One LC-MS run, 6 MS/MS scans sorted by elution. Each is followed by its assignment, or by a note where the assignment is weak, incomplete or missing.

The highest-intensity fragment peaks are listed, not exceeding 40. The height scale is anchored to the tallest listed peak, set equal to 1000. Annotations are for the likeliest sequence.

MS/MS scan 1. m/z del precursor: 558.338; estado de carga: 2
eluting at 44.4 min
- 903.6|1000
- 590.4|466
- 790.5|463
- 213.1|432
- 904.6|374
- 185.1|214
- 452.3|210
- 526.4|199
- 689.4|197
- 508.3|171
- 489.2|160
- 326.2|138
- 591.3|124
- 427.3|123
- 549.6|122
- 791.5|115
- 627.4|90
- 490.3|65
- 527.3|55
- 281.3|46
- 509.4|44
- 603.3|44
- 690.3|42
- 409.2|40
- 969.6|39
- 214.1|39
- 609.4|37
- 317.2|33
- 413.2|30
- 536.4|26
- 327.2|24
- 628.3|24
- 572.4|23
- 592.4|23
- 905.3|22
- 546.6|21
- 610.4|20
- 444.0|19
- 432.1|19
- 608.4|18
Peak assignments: 317.2 = y3; 489.2 = y5; 590.4 = y6; 689.4 = y7; 790.5 = y8; 903.6 = y9; 452.3 = y9^2; 213.1 = b2; 326.2 = b3; 427.3 = b4; 526.4 = b5; 627.4 = b6; 969.6 = b10; 572.4 = y6-H2O; 409.2 = b4-H2O; 508.3 = b5-H2O; 609.4 = b6-H2O; 185.1 = a2; 549.6 = parent-H2O^2; 490.3 = y5 M+1; 509.4 = b5-H2O M+1; 527.3 = b5 M+1; 591.3 = y6 M+1; 628.3 = b6 M+1; 690.3 = y7 M+1; 791.5 = y8 M+1; 904.6 = y9 M+1
Best hit: IVITVTGN[Deamidated]GLK
Assignment confidence: 98%
Could also be: none
Matched intensity: 93%
Bonds covered: 7 of 10
Neutral mass: 1114.661 Da
Order taken from the database: I1-V2, G7-N8, G9-L10

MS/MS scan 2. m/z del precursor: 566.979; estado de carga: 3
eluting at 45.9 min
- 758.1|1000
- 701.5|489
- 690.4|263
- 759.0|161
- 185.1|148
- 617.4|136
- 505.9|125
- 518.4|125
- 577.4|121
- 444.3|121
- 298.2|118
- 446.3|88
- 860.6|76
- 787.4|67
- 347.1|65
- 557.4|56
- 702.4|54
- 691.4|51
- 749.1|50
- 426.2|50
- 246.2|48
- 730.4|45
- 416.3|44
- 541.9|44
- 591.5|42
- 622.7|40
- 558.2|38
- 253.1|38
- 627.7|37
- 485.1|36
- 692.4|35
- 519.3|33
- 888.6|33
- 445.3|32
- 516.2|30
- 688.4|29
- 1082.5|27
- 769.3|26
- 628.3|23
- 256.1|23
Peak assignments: 518.4 = y5; 617.4 = y6; 730.4 = y7; 628.3 = y12^2; 701.5 = y13^2; 758.1 = y14^2; 505.9 = y14^3; 185.1 = b2; 298.2 = b3; 1082.5 = b10; 541.9 = b10^2; 591.5 = b11^2; 519.3 = y5 M+1
Best hit: AIIFN[Deamidated]HSGQIVSVGQK
Assignment confidence: 55%
Could also be: AIIFNHSGQ[Deamidated]IVSVGQK 30%; anything else 15%
The site of the modification is ambiguous.
Neutral mass: 1697.915 Da

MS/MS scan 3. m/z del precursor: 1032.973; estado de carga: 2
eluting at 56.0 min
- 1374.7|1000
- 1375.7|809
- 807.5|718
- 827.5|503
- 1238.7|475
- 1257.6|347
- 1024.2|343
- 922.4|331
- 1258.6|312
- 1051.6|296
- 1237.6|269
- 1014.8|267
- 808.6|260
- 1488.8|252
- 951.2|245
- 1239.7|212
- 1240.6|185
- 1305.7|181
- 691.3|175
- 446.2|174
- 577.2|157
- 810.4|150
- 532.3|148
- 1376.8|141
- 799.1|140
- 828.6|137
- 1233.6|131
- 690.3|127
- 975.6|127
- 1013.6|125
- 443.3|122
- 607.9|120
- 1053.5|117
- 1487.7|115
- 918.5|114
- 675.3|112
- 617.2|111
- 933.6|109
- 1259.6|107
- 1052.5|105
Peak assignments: 532.3 = y5; 807.5 = y8; 922.4 = y9; 1051.6 = y10; 1237.6 = y11; 1374.7 = y12; 1487.7 = y13; 951.2 = y17^2; 446.2 = b4; 577.2 = b5; 690.3 = b6; 827.5 = b7; 1013.6 = b8; 1257.6 = b10; 443.3 = y4-H2O; 810.4 = b7-NH3; 808.6 = y8 M+1; 828.6 = b7 M+1; 1052.5 = y10 M+1; 1258.6 = b10 M+1; 1375.7 = y12 M+1
Best hit: YPNAMIHWEDFGAANATR at M+1
Assignment confidence: 98%
Could also be: none
Matched intensity: 65%
Bonds covered: 9 of 17
Neutral mass: 2063.931 Da (M+1 peak)
Order taken from the database: P2-A4, F11-A13, A14-R18

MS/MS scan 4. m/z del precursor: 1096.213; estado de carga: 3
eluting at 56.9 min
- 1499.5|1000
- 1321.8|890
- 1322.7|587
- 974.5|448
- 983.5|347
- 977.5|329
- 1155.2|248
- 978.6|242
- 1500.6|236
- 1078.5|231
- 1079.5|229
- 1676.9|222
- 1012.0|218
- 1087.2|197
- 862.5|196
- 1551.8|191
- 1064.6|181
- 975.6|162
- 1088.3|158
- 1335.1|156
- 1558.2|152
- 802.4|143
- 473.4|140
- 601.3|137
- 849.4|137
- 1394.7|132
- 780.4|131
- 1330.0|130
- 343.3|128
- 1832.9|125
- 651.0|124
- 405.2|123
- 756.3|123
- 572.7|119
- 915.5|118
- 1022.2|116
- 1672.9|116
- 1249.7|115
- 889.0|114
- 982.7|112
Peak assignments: 405.2 = y3; 601.3 = y5; 915.5 = y8; 1551.8 = y13; 1155.2 = y19^2; 862.5 = b8; 977.5 = b9; 1321.8 = b12; 974.5 = b17^2; 978.6 = b9 M+1; 1322.7 = b12 M+1
Best hit: AINLAEHLDKTDQRENVEFFNSLPVN[Deamidated]DR at M+1
Assignment confidence: 70%
Could also be: AINLAEHLDKTDQREN[Deamidated]VEFFNSLPVN[Deamidated]DR 5%; anything else 25%
Neutral mass: 3285.617 Da (M+1 peak)

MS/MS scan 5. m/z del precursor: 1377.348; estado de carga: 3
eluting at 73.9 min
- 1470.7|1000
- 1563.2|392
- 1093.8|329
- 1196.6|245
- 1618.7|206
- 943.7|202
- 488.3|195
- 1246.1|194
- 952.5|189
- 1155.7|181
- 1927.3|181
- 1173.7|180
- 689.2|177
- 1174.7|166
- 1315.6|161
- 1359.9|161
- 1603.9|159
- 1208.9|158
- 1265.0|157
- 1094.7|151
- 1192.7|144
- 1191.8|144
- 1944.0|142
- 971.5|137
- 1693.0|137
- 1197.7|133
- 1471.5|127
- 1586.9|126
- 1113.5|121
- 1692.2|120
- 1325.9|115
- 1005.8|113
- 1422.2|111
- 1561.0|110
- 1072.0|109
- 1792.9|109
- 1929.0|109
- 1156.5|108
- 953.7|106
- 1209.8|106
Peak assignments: 488.3 = y4; 943.7 = y9; 1196.6 = y12; 1325.9 = y13; 1093.8 = y22^2; 1265.0 = y25^2; 1422.2 = y27^2; 1470.7 = y28^2; 1563.2 = y29^2; 1692.2 = y31^2; 1191.8 = b10; 1944.0 = b16; 1618.7 = y30-H2O^2; 1173.7 = b10-H2O; 1174.7 = b10-H2O M+1; 1197.7 = y12 M+1
Best hit: STPDLSFEQWPWQVNQPVADAVTAHQ[Deamidated]PGVSAALLPDEK
Assignment confidence: 60%
Could also be: STPDLSFEQWPWQVN[Deamidated]QPVADAVTAHQPGVSAALLPDEK 10%; STPDLSFEQWPWQVNQ[Deamidated]PVADAVTAHQPGVSAALLPDEK 5%; STPDLSFEQWPWQ[Deamidated]VNQPVADAVTAHQPGVSAALLPDEK 5%; anything else 20%
The site of the modification is ambiguous.
Neutral mass: 4129.022 Da

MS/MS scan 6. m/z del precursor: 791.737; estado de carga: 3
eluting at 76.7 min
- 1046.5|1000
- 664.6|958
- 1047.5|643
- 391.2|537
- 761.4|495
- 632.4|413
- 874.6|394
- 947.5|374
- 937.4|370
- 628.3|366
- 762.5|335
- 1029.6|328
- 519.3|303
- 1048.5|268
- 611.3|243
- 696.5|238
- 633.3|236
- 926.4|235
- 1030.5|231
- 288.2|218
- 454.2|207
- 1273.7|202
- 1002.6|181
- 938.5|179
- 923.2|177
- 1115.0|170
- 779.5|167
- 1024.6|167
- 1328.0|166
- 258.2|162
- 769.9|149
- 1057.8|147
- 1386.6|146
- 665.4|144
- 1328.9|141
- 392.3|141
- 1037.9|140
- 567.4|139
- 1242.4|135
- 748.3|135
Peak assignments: 391.2 = y3; 519.3 = y4; 632.4 = y5; 761.4 = y6; 874.6 = y7; 1002.6 = y8; 664.6 = y11^2; 923.2 = y16^2; 1037.9 = y18^2; 628.3 = b6; 947.5 = b9; 1046.5 = b10; 611.3 = b6-NH3; 392.3 = y3 M+1; 1047.5 = b10 M+1
Best hit: ADLN[Deamidated]NVGDFVPVEQLEIQFPK
Assignment confidence: 60%
Could also be: ADLNN[Deamidated]VGDFVPVEQLEIQFPK 30%
The site of the modification is ambiguous.
Neutral mass: 2372.189 Da

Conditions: The origin of the sample is Cutibacterium granulosum DSM 20700. enzyme=trypsin. Spectra were recorded on Orbitrap Fusion Lumos using CID fragmentation. Fragment masses are of low resolution, good to about 0.5 m/z.